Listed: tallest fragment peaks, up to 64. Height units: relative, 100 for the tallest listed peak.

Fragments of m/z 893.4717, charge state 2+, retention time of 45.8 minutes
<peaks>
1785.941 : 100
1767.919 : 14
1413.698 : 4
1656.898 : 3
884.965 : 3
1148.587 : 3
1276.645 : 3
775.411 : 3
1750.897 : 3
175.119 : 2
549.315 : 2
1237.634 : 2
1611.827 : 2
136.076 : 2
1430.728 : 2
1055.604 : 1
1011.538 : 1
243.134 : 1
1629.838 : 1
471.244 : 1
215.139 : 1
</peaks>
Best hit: EILHQSFRPEFLNR, fairly confident, 90%
Modified residues: none; Elemental formula: C81H124N24O22; Intensity explained: 85%; Bond coverage: 6 of 13; Protein match: Chaperone protein ClpB (clpB, A0AAE6ITN5); Position in protein: 744-757; Order not fixed by the main ion series: H4-R8, P9-E10, F11-N13
Ion assignments:
<peaks>
1785.941 : 100 [precursor]
1767.919 : 14 [unknown]
1413.698 : 4 [y11-NH3]
1656.898 : 3 [y13]
884.965 : 3 [precursor-NH3++]
1148.587 : 3 [y9-NH3]
1276.645 : 3 [y10-NH3]
775.411 : 3 [y6]
1750.897 : 3 [unknown]
175.119 : 2 [y1]
549.315 : 2 [y4]
1237.634 : 2 [b10]
1611.827 : 2 [b13]
136.076 : 2 [unknown]
1430.728 : 2 [y11]
1055.604 : 1 [unknown]
1011.538 : 1 [b8]
243.134 : 1 [b2]
1629.838 : 1 [unknown]
471.244 : 1 [unknown]
215.139 : 1 [a2]
</peaks>

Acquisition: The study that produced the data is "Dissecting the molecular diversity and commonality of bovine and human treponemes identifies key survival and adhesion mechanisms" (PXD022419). Protease for the digest: trypsin. Note that the instrument was Q Exactive.